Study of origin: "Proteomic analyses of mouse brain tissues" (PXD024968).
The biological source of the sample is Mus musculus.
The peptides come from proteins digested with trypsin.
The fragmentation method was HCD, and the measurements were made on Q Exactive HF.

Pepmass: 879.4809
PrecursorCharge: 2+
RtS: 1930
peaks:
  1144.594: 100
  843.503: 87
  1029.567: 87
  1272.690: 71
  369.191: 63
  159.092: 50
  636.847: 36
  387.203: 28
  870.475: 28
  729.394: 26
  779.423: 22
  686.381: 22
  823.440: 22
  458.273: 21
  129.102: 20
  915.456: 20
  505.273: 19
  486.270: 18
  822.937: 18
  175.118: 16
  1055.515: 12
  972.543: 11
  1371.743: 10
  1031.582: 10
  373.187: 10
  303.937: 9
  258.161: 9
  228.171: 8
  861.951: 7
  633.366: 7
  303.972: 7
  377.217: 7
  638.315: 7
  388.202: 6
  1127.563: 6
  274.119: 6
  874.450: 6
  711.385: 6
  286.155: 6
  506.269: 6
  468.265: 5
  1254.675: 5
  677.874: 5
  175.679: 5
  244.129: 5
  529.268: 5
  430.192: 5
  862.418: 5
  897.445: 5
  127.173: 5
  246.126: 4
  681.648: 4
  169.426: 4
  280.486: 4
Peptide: ISWVKDGEPLKQTTR - 99%
Molecular formula: C78H128N22O24
Mass error: +0.0 ppm
Intensity explained: 86%
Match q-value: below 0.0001
Protein match: Titin (Ttn, A2ASS6)
Order not fixed by the main ion series: P9-L10
Identified fragments: {"175.12": "y1", "377.22": "y3", "505.27": "y4", "633.37": "y5", "843.50": "y7", "972.54": "y8", "1029.57": "y9", "1144.59": "y10", "1272.69": "y11", "636.85": "y11^2+", "686.38": "y12^2+", "779.42": "y13^2+", "822.94": "y14^2+", "387.20": "b3", "486.27": "b4", "729.39": "b6", "915.46": "b8", "1127.56": "y10-NH3", "1254.68": "y11-H2O", "677.87": "y12-NH3^2+", "369.19": "b3-H2O", "711.39": "b6-H2O", "897.45": "b8-H2O", "458.27": "a4", "870.48": "p-H2O^2+", "228.17": "internal VK", "244.13": "internal KD", "246.13": "internal SW-CO", "258.16": "internal WV-CO", "274.12": "internal SW", "286.16": "internal WV", "373.19": "internal SWV", "430.19": "internal KDGE", "159.09": "Imm-W", "823.44": "y14^2+ M+1"}